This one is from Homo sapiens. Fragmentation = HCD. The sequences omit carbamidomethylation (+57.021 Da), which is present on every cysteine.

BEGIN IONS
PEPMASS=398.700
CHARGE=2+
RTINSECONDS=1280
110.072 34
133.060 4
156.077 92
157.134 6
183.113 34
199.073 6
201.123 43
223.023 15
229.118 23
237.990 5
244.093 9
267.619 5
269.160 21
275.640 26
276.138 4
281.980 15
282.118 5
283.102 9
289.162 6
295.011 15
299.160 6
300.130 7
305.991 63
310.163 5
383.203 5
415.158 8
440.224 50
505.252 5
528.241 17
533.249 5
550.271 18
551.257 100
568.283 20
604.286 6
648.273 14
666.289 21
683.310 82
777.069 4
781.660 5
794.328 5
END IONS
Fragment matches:
- y1, 156.077
- y2, 269.160
- y3, 383.203
- y4, 440.224
- y5, 568.283
- y6, 683.310
- b2, 229.118
- b5, 528.241
- y5-NH3, 551.257
- y6-NH3, 666.289
- a2, 201.123
- internal-DQ, 244.093
- internal-QGN, 300.130
- internal-DQGN, 415.158
- H immonium, 110.072
Best candidate: LDQGNLH (near certain, 99%)
Formula: C33H53N11O12; Bond coverage: 6 of 6; Organism: Homo sapiens; Order taken from the database: none